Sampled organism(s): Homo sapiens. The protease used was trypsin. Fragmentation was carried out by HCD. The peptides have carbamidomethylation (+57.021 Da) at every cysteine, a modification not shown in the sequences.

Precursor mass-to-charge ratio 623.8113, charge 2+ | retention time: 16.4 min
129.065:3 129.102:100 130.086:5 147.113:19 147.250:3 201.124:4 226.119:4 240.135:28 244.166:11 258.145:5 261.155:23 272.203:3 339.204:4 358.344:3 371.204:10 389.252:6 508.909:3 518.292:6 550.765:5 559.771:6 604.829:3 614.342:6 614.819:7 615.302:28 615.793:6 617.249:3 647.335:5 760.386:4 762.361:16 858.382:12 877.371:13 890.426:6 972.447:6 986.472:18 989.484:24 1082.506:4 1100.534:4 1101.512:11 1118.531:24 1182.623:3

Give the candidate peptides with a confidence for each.
KEVQDEEKNK (0.90)

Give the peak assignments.
y1 +K 147.113 | y2 +N 261.155 | y3 +K 389.252 | y4 +E 518.292 | y5 +E 647.335 | y6 +D 762.361 | y7 +Q 890.426 | y8 +V 989.484 | y9 +E 1118.531 | y9(2+) 559.771 | b2 +KE 258.145 | b7 858.382 | b8 +K 986.472 | b9 +N 1100.534 | b9(2+) 550.765 | y1-18 129.102 | y1-17 130.086 | y8-17 972.447 | y9-17 1101.512 | b2-18 240.135 | b3-18 339.204 | b9-18 1082.506 | p-18(2+) 614.819 | p-17(2+) 615.302

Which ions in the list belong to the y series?
y1, y2, y3, y4, y5, y6, y7, y8 and y9.

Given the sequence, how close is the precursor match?
Error -9.7 ppm vs. calculated m/z 623.8173.

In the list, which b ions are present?
b2, b7, b8 and b9.